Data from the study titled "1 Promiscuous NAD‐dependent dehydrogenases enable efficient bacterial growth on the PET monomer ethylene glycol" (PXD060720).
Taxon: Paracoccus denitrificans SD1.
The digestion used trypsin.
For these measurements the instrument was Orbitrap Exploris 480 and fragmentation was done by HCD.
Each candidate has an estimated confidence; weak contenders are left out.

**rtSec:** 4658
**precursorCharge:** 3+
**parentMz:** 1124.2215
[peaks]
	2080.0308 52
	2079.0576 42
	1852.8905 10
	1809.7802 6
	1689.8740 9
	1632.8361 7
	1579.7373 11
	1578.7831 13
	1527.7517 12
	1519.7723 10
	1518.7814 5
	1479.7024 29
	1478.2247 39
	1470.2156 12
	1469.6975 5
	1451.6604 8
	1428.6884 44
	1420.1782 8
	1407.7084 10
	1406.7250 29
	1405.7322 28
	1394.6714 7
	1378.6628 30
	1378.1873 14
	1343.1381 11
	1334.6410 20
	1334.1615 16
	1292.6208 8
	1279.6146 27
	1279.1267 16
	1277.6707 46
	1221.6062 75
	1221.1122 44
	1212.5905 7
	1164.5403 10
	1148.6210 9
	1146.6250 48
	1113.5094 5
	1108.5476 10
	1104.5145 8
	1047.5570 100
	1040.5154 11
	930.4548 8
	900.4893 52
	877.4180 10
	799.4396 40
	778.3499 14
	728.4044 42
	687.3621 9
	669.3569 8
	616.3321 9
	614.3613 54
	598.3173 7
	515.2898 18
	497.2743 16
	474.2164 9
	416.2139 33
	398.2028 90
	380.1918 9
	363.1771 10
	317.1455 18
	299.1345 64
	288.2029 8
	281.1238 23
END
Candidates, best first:
  NTTVVTAQDPQHPEYGNIQMVFTANPTQLR (99%)
Chemical formula: C146H228N42O48S | Precursor error: +0.4 ppm | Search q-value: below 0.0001 | Measured neutral mass: 3369.643 Da | Order not shown by the fragments: N1-T3, Q8-D9, P10-Q11, P13-Y15, N17-I18, P26-T27, L29-R30
Peak assignments:
m/z 288.2029: y2
m/z 299.1345: b3-H2O
m/z 317.1455: b3
m/z 363.1771: PQH internal
m/z 398.2028: b4-H2O
m/z 416.2139: b4
m/z 497.2743: b5-H2O
m/z 515.2898: b5
m/z 598.3173: b6-H2O
m/z 614.3613: y5
m/z 616.3321: b6
m/z 669.3569: b7-H2O
m/z 687.3621: b7
m/z 728.4044: y6
m/z 799.4396: y7
m/z 900.4893: y8
m/z 930.4548: b9
m/z 1047.5570: y9
m/z 1104.5145: b20-NH3²⁺
m/z 1108.5476: y19²⁺
m/z 1146.6250: y10
m/z 1212.5905: y21-NH3²⁺
m/z 1221.1122: y21²⁺
m/z 1221.6062: y21²⁺ M+1
m/z 1277.6707: y11
m/z 1292.6208: b12
m/z 1378.1873: y24²⁺
m/z 1405.7322: y12
m/z 1406.7250: y12 M+1
m/z 1420.1782: y25-NH3²⁺
m/z 1428.6884: y25²⁺
m/z 1469.6975: b27-NH3²⁺
m/z 1478.2247: b27²⁺
m/z 1527.7517: y27²⁺
m/z 1632.8361: y14
m/z 1689.8740: y15
m/z 2079.0576: y18